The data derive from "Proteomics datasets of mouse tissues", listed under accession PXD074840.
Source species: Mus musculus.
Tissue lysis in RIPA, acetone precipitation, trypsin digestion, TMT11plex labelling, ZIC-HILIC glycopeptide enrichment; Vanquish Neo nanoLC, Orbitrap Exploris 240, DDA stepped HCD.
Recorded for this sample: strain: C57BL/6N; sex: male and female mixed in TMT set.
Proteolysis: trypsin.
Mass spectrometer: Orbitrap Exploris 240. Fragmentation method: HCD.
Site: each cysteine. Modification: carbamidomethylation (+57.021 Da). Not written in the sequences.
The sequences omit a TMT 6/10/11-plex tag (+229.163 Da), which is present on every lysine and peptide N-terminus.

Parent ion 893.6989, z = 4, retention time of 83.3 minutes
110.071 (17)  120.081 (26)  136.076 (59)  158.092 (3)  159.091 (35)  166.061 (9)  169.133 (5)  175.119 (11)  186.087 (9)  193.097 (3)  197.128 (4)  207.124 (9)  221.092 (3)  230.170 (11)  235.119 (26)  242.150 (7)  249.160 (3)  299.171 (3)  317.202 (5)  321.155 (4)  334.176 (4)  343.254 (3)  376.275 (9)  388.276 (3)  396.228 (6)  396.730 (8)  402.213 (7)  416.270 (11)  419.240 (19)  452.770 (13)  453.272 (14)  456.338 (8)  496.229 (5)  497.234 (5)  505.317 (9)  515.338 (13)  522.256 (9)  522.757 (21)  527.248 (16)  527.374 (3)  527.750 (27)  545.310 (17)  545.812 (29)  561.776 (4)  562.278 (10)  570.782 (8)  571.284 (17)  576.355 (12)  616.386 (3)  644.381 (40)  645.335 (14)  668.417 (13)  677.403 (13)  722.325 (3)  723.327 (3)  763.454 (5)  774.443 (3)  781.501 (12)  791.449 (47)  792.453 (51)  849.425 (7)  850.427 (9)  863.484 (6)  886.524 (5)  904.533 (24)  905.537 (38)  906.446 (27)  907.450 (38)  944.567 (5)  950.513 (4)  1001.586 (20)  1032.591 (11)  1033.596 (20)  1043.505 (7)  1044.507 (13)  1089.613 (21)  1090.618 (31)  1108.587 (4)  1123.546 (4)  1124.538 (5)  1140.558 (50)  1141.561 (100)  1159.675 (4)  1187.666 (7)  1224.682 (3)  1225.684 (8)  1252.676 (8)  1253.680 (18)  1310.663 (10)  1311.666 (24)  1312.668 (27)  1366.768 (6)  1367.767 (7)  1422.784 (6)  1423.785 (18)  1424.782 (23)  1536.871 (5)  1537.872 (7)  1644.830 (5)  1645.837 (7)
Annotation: 376.275 y1 | 505.317 y2 | 576.355 y3 | 677.403 y4 | 863.484 y5 | 950.513 y6 | 1108.587 y8 | 343.254 b1 | 456.338 b2 | 668.417 b4 | 781.501 b5 | 944.567 b6 | 1001.586 b7 | 1187.666 b8 | 1159.675 a8 | 136.076 immonium Y | 159.091 immonium W | 230.170 whole tag
Potential peptides:
- LLPDIYGWPVASDNWDQTYGTSWTAEK - confident, 99%
Modified residues: only the fixed ones; Formula: C160[13C]8H241N35[15N]2O49; Calculated mass: 3570.7713 Da; Error: -1.3 ppm; Backbone bonds with an ion: 14 of 26; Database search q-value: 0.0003; Source protein: Neprilysin (Mme, Q61391); Taxon: Mus musculus; Neutral mass: 3570.766 Da; Residues whose order the peaks leave open: P3-D4, P9-Y19, G20-T21